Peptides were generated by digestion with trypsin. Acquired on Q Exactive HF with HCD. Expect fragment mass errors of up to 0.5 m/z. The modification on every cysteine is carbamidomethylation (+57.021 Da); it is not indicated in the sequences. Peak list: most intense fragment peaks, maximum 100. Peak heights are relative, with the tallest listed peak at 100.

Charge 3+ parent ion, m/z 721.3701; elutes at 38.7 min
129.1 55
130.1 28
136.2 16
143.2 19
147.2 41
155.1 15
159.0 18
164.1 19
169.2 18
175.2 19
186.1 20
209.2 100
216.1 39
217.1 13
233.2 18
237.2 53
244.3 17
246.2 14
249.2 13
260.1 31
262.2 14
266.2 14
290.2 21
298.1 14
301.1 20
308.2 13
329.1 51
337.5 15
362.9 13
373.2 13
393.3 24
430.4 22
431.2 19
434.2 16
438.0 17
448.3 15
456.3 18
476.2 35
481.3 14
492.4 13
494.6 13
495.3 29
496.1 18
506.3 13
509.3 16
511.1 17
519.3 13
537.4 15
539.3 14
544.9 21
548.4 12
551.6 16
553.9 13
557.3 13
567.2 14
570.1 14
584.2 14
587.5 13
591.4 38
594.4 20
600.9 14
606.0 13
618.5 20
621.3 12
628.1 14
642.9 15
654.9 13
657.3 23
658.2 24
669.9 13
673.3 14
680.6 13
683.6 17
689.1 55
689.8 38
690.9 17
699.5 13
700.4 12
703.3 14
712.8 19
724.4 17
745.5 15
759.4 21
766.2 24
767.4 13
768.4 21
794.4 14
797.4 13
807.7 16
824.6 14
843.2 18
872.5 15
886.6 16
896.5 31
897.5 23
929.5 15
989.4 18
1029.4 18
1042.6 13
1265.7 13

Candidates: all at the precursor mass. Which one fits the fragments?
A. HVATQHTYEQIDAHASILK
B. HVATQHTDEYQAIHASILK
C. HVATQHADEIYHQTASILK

The answer is HVATQHADEIYHQTASILK, option C.

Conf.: 0.99
Peak assignments: 209.2: a2; 129.1: y1-H2O; 237.2: b2; 147.2: y1; 260.1: y2; 495.3: b9^2; 657.3: b6-NH3; 290.2: b3-H2O; 989.4: b9; 136.2: imm Y; 537.4: b5; 587.5: y10^2; 1265.7: b11; 308.2: b3; 519.3: b5-H2O; 373.2: y3 or b7^2